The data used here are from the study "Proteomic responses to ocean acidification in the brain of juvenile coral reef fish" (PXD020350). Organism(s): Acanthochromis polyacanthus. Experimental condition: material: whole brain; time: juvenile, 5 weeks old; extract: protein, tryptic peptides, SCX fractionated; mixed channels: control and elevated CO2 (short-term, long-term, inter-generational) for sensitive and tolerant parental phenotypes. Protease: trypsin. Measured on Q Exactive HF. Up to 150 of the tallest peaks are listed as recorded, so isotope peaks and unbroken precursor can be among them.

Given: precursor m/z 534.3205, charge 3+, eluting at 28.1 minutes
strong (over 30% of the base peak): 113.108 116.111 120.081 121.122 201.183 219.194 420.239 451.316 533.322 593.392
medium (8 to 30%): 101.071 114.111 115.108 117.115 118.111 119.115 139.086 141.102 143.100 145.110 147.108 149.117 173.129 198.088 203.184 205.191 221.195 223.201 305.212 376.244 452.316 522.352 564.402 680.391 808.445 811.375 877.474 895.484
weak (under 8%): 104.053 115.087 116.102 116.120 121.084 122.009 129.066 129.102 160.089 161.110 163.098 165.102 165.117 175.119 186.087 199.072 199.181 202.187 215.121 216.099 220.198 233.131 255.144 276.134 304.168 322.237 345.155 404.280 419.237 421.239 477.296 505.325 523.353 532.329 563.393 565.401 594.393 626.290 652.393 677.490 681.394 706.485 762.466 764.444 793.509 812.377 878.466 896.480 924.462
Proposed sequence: (+304.21)-DIFQSIAAK(+304.21)
Confidence: high, 99%
Formula: C59[13C]14H121N17[15N]2O20
Precursor error: -3.1 ppm
Explained intensity: 54%
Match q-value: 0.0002
Source protein: 6-phosphogluconate dehydrogenase, decarboxylating (A0A3Q1F210)
Measured neutral mass: 1599.940 Da
Order taken from the database: I2-F3
Interpreted peaks: 116.111 reporter ion, 113.108 reporter ion, 121.122 reporter ion, 451.316 y1, 420.239 b1, 593.392 y3, 117.115 reporter ion, 680.391 b3, 522.352 y2, 118.111 reporter ion, 877.474 b5-H2O, 114.111 reporter ion, 305.212 whole tag, 895.484 b5, 101.071 imm Q, 115.108 reporter ion, 119.115 reporter ion, 808.445 b4, 452.316 y1+i, 878.466 b5-NH3, 681.394 b3+i, 421.239 b1+i, 116.102 reporter ion, 505.325 a2, 116.120 reporter ion, 896.480 b5+i, 523.353 y2+i, 652.393 a3, 706.485 y4, 793.509 y5, 594.393 y3+i